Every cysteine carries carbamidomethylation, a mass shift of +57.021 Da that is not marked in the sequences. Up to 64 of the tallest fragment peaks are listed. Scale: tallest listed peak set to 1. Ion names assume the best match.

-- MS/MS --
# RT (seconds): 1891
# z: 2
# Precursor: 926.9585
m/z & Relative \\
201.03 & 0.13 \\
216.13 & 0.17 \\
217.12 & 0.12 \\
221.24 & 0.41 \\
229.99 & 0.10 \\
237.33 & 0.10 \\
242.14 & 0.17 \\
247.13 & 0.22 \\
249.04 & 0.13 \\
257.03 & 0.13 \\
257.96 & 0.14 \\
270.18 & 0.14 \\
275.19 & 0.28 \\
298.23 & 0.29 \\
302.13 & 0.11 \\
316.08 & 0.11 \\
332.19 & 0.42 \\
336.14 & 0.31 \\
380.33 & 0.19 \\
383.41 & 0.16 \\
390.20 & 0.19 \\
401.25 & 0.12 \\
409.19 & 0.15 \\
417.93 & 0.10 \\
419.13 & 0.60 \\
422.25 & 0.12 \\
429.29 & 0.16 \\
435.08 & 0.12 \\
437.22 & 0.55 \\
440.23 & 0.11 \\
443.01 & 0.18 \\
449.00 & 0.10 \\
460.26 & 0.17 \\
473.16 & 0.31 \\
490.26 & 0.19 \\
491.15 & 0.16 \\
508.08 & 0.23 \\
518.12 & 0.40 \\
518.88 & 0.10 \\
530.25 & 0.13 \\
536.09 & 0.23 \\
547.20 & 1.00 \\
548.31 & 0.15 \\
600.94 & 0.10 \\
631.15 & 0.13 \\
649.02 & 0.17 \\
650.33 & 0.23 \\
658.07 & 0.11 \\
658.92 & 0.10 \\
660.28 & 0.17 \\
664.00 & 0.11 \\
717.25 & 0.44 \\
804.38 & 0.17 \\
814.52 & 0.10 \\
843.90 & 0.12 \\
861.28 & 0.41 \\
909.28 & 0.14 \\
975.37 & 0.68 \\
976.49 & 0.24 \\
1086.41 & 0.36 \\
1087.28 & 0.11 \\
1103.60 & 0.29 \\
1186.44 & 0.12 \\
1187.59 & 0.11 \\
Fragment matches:
275.19  y2
332.19  y3
460.26  y4
547.20  y5
660.28  y6
717.25  y7
804.38  y8
861.28  y9
975.37  y10
1103.60  y11
221.24  b2
336.14  b3
437.22  b4
536.09  b5
530.25  y5-NH3
419.13  b4-H2O
518.12  b5-H2O
409.19  a4
548.31  y5+i
976.49  y10+i
Rank 1: GYDTVLTQNGSGISQGQK
Confidence: 0.99
PTMs: none | Formula: C77H125N23O30 | Monoisotopic mass: 1851.8963 Da | Precursor error: +3.3 ppm | Bonds covered: 14 of 17 | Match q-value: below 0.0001 | Neutral mass: 1851.902 Da

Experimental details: The sample was prepared from Bacillus subtilis subsp. subtilis NCIB 3610 = ATCC 6051 = DSM 10. Experimental condition: strain: NCIB 3610; material: pellicle biofilm cells; time: 32 h. Digestion protease: trypsin. Fragmentation type: HCD. The fragment scans are low resolution (about ±0.5 m/z).